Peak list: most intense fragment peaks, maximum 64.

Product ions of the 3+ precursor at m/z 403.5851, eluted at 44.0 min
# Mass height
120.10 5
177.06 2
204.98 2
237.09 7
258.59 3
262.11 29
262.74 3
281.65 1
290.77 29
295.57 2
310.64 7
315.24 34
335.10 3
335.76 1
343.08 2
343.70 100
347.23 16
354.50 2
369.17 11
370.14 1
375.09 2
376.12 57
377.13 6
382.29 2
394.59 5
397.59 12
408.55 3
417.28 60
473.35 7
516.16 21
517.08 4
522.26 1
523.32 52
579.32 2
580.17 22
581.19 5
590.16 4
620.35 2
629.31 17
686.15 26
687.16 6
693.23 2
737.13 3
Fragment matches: 376.12 [y1], 523.32 [y2], 262.11 [y2^2], 580.17 [y3], 290.77 [y3^2], 693.23 [y4], 347.23 [y4^2], 516.16 [b3], 629.31 [b4], 315.24 [b4^2], 686.15 [b5], 343.70 [b5^2], 417.28 [b6^2], 397.59 [precursor-H2O^3], 120.10 [imm(F)], 377.13 [y1+i], 517.08 [b3+i], 581.19 [y3+i], 687.16 [b5+i]
Proposed peptides:
#1 [TMT6plex]-SAQLGFK[TMT6plex] (prob. 0.70)

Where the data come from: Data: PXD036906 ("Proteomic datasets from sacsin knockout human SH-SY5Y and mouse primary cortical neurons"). Species: Mus musculus. The peptides come from proteins digested with trypsin. Fragmentation by CID. Expect fragment mass errors of up to 0.5 m/z.